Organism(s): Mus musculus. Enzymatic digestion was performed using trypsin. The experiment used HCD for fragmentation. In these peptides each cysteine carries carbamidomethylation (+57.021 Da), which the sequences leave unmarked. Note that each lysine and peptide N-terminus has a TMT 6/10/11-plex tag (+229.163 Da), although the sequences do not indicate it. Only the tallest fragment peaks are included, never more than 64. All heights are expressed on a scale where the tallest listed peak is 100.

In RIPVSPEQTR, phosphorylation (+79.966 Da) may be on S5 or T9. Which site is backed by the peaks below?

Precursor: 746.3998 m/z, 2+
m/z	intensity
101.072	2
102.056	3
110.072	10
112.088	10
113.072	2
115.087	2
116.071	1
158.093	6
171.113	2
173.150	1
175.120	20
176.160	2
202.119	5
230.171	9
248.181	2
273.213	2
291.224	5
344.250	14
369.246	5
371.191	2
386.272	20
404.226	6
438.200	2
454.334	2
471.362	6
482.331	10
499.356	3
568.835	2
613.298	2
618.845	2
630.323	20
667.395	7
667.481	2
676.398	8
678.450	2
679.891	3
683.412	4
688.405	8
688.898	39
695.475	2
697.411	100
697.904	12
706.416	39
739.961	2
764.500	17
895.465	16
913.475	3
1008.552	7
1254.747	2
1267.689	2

Position of the modification: S5. Written out: RIPVS[+79.9663]PEQTR. y3 at 404.226 and y5 at 630.323 can be explained by S5 but not by T9.

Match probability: 99%
What each peak is: 101.072 imm Q, 102.056 imm E, 112.088 imm R-NH3, 158.093 y1-NH3, 175.120 y1, 230.171 tag ion, 386.272 b1, 404.226 y3, 471.362 a2, 482.331 b2-NH3, 499.356 b2, 613.298 y5-NH3, 630.323 y5, 667.481 a4, 678.450 b4-NH3, 695.475 b4, 697.411 p-H3PO4^2, 764.500 b5-H3PO4, 895.465 y8-H3PO4, 1008.552 y9-H3PO4